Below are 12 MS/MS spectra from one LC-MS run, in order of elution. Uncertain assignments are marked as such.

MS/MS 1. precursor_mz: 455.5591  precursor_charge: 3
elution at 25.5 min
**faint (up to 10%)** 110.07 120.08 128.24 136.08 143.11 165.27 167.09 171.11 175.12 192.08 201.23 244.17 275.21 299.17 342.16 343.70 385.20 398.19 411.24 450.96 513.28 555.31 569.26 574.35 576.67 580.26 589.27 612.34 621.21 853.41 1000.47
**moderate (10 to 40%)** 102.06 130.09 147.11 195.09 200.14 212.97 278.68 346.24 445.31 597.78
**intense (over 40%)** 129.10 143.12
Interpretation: GIGHFC(triox)QEVAKK [good, 85%]
Theoretical neutral mass: 1363.6554 Da | Error: +0.0 ppm | Intensity explained: 75% | Cleavages seen: 9 of 11 | Protein match: L-serine deaminase (SDSL, A5PKH5) | Location: 51-62
Fragment annotation: 143.12 [a2] | 129.10 [y1-H2O] | 147.11 [y1] | 346.24 [y3] | 195.09 [internal GH] | 597.78 [y10 2+] | 445.31 [y4] | 102.06 [imm E] | 130.09 [y1-NH3] | 278.68 [y5-H2O 2+] | 200.14 [a3] | 110.07 [imm H] | 120.08 [imm F] | 342.16 [internal GHF] | 589.27 [y10-NH3 2+] | 853.41 [y7] | 574.35 [y5] | 569.26 [y9 2+] | 1000.47 [y8] | 171.11 [b2] | 167.09 [internal GH-CO] | 275.21 [y2]

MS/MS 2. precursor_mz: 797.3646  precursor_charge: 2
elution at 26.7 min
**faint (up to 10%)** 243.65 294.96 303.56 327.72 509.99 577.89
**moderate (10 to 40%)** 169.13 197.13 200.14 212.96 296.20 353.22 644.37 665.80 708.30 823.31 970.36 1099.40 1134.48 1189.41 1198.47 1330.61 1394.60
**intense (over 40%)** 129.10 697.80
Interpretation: AKPVVEM(ox)DGDEMTR [good, 90%]
Theoretical neutral mass: 1592.7174 Da | Error: -1.8 ppm | Intensity explained: 61% | Cleavages seen: 5 of 13 | Protein match: Isocitrate dehydrogenase [NADP], mitochondrial (IDH2, Q04467) | Location: 47-60
Fragment annotation: 697.80 [y12 2+] | 169.13 [internal PV-CO] | 1394.60 [y12] | 197.13 [internal PV] | 1099.40 [y9] | 1198.47 [y10] | 296.20 [internal PVV] | 708.30 [y6] | 665.80 [y12-CH4SO 2+] | 1134.48 [y10-CH4SO] | 970.36 [y8] | 200.14 [b2]

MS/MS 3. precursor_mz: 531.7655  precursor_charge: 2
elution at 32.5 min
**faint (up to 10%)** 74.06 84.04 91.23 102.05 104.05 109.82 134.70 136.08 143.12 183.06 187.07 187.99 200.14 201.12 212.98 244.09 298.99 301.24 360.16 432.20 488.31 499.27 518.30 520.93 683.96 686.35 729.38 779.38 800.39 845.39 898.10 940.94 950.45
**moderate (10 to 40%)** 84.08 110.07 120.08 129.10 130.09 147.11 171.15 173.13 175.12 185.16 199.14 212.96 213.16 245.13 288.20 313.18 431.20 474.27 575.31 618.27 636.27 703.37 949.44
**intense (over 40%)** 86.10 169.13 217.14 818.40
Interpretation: LMDQTGEIR [fair, 75%]; or LMDQTGELR [speculative, 25%]
Fragment annotation for the first candidate: 86.10 [imm L/I] | 217.14 [a2] | 818.40 [y7] | 288.20 [y2] | 575.31 [y5] | 703.37 [y6] | 474.27 [y4] | 175.12 [y1] | 245.13 [b2] | 949.44 [y8] | 360.16 [b3] | 686.35 [y6-NH3] | 74.06 [imm T] | 102.05 [imm E] | 84.04 [imm E-H2O] | 244.09 [internal DQ] | 187.07 [internal GE] | 104.05 [imm M] | 800.39 [y7-H2O]

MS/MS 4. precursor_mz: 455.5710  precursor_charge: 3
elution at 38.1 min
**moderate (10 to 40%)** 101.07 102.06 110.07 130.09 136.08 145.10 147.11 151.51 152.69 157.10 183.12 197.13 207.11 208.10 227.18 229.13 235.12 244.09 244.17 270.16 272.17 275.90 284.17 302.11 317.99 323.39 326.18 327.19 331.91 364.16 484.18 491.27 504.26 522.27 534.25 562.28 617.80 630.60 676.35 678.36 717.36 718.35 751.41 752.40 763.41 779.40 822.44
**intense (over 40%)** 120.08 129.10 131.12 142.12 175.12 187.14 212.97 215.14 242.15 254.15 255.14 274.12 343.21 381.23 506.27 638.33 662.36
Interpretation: LQDWALQ(deam)QPHK [fair, 80%]; or LQDWALQQ(deam)PHK [speculative, 15%]
Protein match: Guanidinoacetate N-methyltransferase (GAMT, Q2TBQ3) | Location: 99-109
Fragment annotation for the first candidate: 129.10 [y1-H2O] | 381.23 [y3] | 242.15 [b2] | 255.14 [y4 2+] | 638.33 [y5] | 101.07 [imm Q] | 751.41 [y6] | 147.11 [y1] | 110.07 [imm H] | 617.80 [y10-NH3 2+] | 822.44 [y7] | 562.28 [y9 2+] | 491.27 [y4-H2O] | 284.17 [y2] | 130.09 [y1-NH3]

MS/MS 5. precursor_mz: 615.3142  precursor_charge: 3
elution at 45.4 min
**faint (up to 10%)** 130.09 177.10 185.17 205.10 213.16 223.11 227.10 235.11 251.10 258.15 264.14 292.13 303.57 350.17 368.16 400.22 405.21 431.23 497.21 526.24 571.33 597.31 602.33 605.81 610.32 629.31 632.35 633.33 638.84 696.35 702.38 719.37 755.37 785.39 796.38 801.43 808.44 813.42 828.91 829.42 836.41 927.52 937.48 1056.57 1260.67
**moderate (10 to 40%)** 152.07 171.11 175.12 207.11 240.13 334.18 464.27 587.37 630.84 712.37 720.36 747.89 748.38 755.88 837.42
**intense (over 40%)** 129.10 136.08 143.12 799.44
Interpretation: no confident match

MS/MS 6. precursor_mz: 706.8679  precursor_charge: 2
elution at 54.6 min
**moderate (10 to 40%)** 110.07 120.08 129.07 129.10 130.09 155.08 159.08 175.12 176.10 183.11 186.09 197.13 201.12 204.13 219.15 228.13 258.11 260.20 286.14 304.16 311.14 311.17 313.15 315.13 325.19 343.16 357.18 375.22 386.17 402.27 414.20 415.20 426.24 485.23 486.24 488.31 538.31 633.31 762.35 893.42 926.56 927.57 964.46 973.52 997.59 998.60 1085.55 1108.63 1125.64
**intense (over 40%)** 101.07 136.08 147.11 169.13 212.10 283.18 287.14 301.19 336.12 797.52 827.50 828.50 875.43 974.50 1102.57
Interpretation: GGPVQVLEDQ(deam)ELK [good, 95%]
Theoretical neutral mass: 1411.7195 Da | Error: +1.3 ppm | Intensity explained: 28% | Cleavages seen: 8 of 12 | Protein match: Methanethiol oxidase (SELENBP1, Q2KJ32) | Location: 358-370
Fragment annotation: 212.10 [b3] | 875.43 [y7] | 283.18 [a4] | 101.07 [imm Q] | 974.50 [y8] | 1102.57 [y9] | 147.11 [y1] | 260.20 [y2] | 762.35 [y6] | 311.17 [b4] | 129.10 [y1-H2O] | 325.19 [internal PVQ] | 633.31 [y5] | 130.09 [y1-NH3]

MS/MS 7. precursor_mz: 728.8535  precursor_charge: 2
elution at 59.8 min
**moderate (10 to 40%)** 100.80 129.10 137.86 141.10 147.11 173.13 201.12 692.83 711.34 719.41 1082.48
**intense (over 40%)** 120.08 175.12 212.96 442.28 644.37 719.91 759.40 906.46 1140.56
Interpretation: APM(ox)SFFDTTPIGR at M+1 [firm, 98%]
Theoretical neutral mass: 1454.6864 Da | Intensity explained: 54% | Cleavages seen: 7 of 12 | Protein match: Multidrug resistance-associated protein 1 (ABCC2, A0A3Q1NLJ8) | Location: 1065-1077
Fragment annotation: 1140.56 [y10] | 442.28 [y4] | 906.46 [y8] | 644.37 [y6] | 120.08 [imm F] | 175.12 [y1] | 759.40 [y7] | 141.10 [a2] | 692.83 [y12 2+]

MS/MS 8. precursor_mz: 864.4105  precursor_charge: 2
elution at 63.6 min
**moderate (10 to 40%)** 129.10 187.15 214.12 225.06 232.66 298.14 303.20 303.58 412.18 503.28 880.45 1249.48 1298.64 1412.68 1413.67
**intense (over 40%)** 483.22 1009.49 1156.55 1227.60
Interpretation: ESVNAAFEM(diox)TLAEGVK [good, 85%]
Theoretical neutral mass: 1726.8084 Da | Error: -1.1 ppm | Intensity explained: 80% | Cleavages seen: 8 of 15
Fragment annotation: 1156.55 [y10] | 1227.60 [y11] | 483.22 [b5-H2O] | 1009.49 [y9] | 503.28 [y5] | 1298.64 [y12] | 880.45 [y8] | 1412.68 [y13] | 412.18 [b4-H2O] | 129.10 [y1-H2O] | 303.20 [y3] | 214.12 [internal VN] | 298.14 [b3-H2O]

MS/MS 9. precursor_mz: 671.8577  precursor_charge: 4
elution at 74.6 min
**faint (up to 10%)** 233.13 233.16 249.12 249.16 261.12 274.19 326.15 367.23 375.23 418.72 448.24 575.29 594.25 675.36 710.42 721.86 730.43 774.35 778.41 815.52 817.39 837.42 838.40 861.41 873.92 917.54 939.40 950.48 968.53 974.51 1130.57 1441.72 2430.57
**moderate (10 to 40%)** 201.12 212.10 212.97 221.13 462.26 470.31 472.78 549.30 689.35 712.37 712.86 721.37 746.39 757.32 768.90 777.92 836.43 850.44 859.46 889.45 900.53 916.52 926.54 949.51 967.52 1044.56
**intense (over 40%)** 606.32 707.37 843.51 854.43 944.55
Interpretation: VTLRPYLTPNNN(deam)GLYIFTGSSTVR [fair, 70%]; or VTLRPYLTPNN(deam)NGLYIFTGSSTVR [speculative, 15%]; or VTLRPYLTPN(deam)NNGLYIFTGSSTVR [speculative, 10%]
Protein match: Aminopeptidase N (ANPEP, P79098) | Location: 84-107
Fragment annotation for the first candidate: 606.32 [y6] | 707.37 [y7] | 944.55 [b8] | 854.43 [y8] | 843.51 [b7] | 836.43 [y8-H2O] | 549.30 [y5] | 201.12 [b2] | 777.92 [b14 2+] | 470.31 [b4] | 462.26 [y4] | 472.78 [b8 2+] | 212.10 [internal PN] | 859.46 [b15 2+] | 689.35 [y7-H2O] | 721.37 [b13 2+] | 850.44 [b15-H2O 2+] | 712.86 [b13-NH3 2+] | 926.54 [b8-H2O] | 949.51 [y9-H2O] | 221.13 [internal FT-CO] | 967.52 [y9] | 712.37 [b13-H2O 2+] | 768.90 [b14-H2O 2+] | 326.15 [internal PNN] | 730.43 [b6] | 233.13 [internal PY-CO] | 249.12 [internal FT] | 950.48 [y9-NH3] | 274.19 [y2] | 418.72 [y8-H2O 2+] | 375.23 [y3] | 261.12 [internal PY]

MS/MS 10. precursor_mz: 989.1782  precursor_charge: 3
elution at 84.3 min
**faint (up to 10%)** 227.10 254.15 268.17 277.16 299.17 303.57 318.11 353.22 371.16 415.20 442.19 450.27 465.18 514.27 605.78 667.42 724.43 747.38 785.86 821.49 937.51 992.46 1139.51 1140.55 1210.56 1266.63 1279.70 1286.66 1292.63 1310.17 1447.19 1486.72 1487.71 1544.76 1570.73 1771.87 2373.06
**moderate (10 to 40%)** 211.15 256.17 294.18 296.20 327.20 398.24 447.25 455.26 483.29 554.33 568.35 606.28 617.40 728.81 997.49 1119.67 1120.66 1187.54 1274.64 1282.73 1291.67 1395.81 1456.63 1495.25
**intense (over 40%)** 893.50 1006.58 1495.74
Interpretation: GPLM(ox)VNSNYFAMDLLYIIPTHIQAAR at M+1 [good, 90%]
Theoretical neutral mass: 2963.5038 Da | Intensity explained: 36% | Cleavages seen: 12 of 25 | Protein match: Carnitine O-palmitoyltransferase 1, muscle isoform (CPT1A, A0A3Q1M507) | Location: 246-271
Fragment annotation: 893.50 [y8] | 1006.58 [y9] | 1282.73 [y11] | 1119.67 [y10] | 1456.63 [b13] | 447.25 [y8 2+] | 1395.81 [y12] | 415.20 [b4] | 1139.51 [b10] | 514.27 [b5] | 465.18 [internal FAMD] | 268.17 [b3] | 318.11 [internal AMD] | 992.46 [b9] | 1210.56 [b11] | 450.27 [b5-CH4SO]

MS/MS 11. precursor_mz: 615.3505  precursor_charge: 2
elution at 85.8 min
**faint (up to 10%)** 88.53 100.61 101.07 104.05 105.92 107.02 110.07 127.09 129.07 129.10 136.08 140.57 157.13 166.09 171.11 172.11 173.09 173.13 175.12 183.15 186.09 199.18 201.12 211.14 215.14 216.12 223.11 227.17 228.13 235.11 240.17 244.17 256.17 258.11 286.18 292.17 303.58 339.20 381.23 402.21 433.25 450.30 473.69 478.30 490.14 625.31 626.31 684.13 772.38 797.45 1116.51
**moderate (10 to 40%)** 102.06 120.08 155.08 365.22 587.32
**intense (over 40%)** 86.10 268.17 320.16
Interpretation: ATLFPLPGLPGF [firm, 99%]
Theoretical neutral mass: 1228.6856 Da | Error: +0.7 ppm | Intensity explained: 64% | Cleavages seen: 8 of 11 | Protein match: Serine hydroxymethyltransferase, cytosolic (SHMT1, Q5E9P9) | Location: 473-484
Fragment annotation: 86.10 [imm L/I] | 320.16 [y3] | 268.17 [b3-H2O] | 155.08 [b2-H2O] | 120.08 [imm F] | 587.32 [y6] | 365.22 [internal PLPG] | 478.30 [internal PLPGL] | 211.14 [internal PL] | 166.09 [y1] | 286.18 [b3] | 433.25 [b4] | 223.11 [y2] | 183.15 [internal PL-CO] | 215.14 [internal TL] | 173.09 [b2] | 797.45 [b8]

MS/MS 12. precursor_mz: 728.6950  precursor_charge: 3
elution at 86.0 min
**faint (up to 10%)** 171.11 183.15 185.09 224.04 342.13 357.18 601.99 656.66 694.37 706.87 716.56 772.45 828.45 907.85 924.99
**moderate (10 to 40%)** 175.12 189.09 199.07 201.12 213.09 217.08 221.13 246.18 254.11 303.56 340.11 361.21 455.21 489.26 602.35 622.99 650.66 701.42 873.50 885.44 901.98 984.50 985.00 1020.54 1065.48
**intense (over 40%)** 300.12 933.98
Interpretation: DTTPDELLSAVM(ox)TAVLQDVK, carrying a sodium ion in place of a proton (+21.982 Da) at an undetermined site [good, 90%]
Protein match: Acetyl-CoA acyltransferase 1 (ACAA1, Q3ZC41) | Location: 58-77
Fragment annotation: 933.98 [y17 2+] | 300.12 [b3-H2O] | 199.07 [b2-H2O] | 246.18 [y2] | 901.98 [y17-CH4SO 2+] | 701.42 [y6] | 622.99 [y17 3+] | 189.09 [a2] | 985.00 [y18 2+ 13C] | 885.44 [y16 2+] | 873.50 [y8] | 984.50 [y18 2+] | 1065.48 [b10] | 602.35 [y5] | 217.08 [b2] | 361.21 [y3] | 489.26 [y4] | 1020.54 [y9] | 201.12 [internal LS] | 357.18 [internal LQD] | 772.45 [y7] | 924.99 [y17-H2O 2+] | 171.11 [internal AV]

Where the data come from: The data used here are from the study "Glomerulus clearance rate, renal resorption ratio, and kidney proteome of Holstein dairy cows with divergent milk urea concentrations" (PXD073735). Organism(s): Bos taurus. Sample conditions: strain: German Holstein; material: kidney cortex and medulla; medium: total mixed ration, 15% crude protein. Peptides were produced with trypsin as the protease. For these measurements the instrument was Q Exactive HF.